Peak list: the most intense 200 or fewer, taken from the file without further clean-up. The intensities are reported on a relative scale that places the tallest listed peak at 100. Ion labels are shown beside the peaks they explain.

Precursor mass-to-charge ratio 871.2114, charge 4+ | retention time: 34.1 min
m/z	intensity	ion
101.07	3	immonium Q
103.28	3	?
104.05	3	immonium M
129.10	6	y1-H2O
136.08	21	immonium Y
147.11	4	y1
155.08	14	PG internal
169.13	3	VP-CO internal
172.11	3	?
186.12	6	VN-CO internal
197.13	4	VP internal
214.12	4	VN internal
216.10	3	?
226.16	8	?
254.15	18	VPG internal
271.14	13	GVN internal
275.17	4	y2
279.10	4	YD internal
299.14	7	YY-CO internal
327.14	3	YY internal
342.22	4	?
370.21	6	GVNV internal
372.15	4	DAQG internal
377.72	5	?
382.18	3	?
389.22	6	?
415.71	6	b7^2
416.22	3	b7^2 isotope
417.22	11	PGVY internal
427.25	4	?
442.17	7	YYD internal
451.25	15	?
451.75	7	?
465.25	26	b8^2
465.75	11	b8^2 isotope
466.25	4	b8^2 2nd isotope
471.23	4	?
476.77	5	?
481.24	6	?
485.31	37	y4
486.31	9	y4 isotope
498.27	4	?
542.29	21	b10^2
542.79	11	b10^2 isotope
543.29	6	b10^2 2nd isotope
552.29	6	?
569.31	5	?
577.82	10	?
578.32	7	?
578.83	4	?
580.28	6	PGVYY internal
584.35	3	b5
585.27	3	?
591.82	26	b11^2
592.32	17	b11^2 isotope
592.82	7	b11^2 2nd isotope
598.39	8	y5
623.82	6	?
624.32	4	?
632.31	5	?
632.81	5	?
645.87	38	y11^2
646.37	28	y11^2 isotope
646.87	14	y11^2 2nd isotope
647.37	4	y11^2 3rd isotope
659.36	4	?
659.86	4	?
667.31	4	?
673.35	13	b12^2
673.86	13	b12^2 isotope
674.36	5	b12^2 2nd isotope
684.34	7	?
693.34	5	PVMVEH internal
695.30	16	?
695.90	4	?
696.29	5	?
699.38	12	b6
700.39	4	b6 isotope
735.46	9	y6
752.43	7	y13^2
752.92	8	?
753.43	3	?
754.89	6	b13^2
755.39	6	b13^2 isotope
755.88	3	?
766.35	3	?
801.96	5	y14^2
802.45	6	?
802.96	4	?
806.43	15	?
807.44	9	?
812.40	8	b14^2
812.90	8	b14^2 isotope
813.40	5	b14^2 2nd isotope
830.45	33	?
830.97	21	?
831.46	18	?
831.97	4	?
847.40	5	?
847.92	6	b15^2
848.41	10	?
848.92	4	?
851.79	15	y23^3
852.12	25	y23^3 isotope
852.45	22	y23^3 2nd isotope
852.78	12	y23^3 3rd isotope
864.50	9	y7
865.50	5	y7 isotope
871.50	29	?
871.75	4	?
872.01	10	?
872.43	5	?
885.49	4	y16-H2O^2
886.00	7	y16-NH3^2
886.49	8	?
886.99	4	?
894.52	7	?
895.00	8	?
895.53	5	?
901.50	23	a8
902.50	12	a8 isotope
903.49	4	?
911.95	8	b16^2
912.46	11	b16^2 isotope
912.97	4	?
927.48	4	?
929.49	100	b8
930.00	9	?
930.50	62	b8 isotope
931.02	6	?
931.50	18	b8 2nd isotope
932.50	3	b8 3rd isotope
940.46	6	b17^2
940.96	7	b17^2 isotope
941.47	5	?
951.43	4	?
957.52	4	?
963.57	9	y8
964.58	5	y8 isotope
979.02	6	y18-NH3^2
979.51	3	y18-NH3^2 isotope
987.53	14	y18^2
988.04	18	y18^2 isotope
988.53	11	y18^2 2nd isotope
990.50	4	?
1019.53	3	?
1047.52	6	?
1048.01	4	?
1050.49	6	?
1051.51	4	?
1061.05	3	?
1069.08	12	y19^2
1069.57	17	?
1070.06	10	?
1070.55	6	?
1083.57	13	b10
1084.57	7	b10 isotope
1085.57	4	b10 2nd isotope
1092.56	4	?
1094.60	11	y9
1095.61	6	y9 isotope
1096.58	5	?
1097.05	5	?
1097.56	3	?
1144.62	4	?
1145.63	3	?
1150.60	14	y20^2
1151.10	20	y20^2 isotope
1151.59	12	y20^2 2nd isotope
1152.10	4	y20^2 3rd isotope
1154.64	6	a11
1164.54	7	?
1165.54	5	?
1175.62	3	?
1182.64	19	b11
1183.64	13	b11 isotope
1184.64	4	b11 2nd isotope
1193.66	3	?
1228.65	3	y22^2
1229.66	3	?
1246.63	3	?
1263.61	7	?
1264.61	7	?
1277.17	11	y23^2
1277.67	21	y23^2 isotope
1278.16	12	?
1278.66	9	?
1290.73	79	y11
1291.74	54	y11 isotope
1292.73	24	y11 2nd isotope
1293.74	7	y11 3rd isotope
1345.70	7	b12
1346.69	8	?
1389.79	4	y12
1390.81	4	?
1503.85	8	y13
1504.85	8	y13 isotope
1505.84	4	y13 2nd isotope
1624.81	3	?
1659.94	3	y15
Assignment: KLRADDMVPGVYYDAQGVNVPVMVEHLPLQK [99%]
PTMs: none
Theoretical neutral mass: 3480.7898 Da
Matched intensity: 69%
Bonds covered: 24 of 30
From protein: Large ribosomal subunit protein bL25 (rplY, A0A4P6HIM1)
Order not shown by the fragments: K1-D5, P21-V22, P28-L29

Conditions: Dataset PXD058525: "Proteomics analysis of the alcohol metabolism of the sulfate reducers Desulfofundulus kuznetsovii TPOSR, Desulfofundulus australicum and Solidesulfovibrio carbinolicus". Experimental condition: material: cells; genotype: wild type; treatment: electron donor: ethanol; dose: 20 mM; medium: sulfate basal medium with cobalt and vitamin B12; time: mid-exponential phase. Proteins were cut into peptides with trypsin. These are HCD spectra acquired on Orbitrap Exploris 480.